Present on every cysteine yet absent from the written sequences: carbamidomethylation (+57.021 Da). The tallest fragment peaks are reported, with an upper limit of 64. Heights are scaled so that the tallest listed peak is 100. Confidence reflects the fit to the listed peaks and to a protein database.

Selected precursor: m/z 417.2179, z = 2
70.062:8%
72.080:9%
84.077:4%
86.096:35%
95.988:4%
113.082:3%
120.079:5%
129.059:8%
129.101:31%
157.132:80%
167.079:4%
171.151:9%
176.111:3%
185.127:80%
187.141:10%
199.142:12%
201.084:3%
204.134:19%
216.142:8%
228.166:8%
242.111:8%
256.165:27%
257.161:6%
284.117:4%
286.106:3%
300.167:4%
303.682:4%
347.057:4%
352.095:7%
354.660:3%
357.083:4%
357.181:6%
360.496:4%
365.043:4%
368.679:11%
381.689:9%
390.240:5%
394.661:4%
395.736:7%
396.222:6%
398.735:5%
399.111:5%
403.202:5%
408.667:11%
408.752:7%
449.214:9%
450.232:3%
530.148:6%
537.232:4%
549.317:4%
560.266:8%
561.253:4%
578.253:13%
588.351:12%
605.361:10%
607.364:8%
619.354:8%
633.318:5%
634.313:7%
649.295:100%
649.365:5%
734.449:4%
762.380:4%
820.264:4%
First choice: ALAEMNGK (confidence 0.90)
Modifications: none; Formula: C34H60N10O12S; Calculated monoisotopic mass: 832.4113 Da; Error: +11.9 ppm; Bonds covered: 5 of 7; Source protein: Polyadenylate-binding protein (L484_002253, W9SEC5); Precursor neutral mass: 832.421 Da; Residues the ladder does not order: M5-N6, G7-K8
Ions assigned: 204.134: y2; 449.214: y4; 578.253: y5; 649.295: y6; 762.380: y7; 381.689: y7²⁺; 185.127: b2; 256.165: b3; 129.101: y1-H2O; 300.167: y3-H2O; 157.132: a2; 201.084: int. AE; 86.096: immonium L/I

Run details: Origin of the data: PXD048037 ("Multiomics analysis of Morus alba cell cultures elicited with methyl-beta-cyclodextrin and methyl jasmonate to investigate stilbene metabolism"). Organism of origin: Morus alba. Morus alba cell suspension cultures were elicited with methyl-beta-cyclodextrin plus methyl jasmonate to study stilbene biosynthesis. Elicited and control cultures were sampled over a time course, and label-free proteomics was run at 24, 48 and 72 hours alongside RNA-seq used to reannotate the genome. Proteins were subjected to digestion with trypsin. Acquired on 6550 iFunnel Q-TOF LC/MS with CID.